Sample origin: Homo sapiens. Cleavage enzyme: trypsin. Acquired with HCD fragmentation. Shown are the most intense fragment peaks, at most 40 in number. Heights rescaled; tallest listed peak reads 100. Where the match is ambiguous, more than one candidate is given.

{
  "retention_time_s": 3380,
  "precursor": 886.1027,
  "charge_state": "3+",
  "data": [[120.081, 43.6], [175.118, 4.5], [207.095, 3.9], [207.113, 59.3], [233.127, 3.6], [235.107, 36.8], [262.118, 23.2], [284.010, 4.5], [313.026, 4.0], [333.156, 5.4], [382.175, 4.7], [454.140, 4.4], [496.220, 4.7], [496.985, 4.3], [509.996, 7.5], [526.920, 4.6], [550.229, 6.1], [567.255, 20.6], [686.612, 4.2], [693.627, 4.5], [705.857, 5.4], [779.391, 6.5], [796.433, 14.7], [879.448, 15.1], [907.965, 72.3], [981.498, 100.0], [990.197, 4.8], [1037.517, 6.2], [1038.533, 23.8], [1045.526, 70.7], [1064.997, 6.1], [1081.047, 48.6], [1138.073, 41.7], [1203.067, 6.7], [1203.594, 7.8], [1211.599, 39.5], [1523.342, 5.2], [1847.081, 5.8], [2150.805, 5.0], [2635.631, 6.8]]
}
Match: SFFNAQFGSLFRTDQNPTYFLR
Est. probability: 0.99
Modifications: none
Chemical formula: C124H174N32O34
Calculated monoisotopic mass: 2655.2870 Da
Share of listed intensity explained: 87%
Source protein: 5'-nucleotidase domain-containing protein 3 (NT5DC3, Q86UY8)
Taxon: Homo sapiens
Order taken from the database: S1-F2, S9-L10, R12-D14, Q15-N16, P17-L21
Annotated peaks:
175.118  y1
796.433  y6
1038.533  y8
705.857  y11(2+)
779.391  y12(2+)
879.448  y14(2+)
907.965  y15(2+)
981.498  y16(2+)
1045.526  y17(2+)
1081.047  y18(2+)
1138.073  y19(2+)
1211.599  y20(2+)
235.107  b2
382.175  b3
496.220  b4
567.255  b5
550.229  b5-17
207.113  a2
262.118  internal FN
333.156  internal FNA
120.081  imm(F)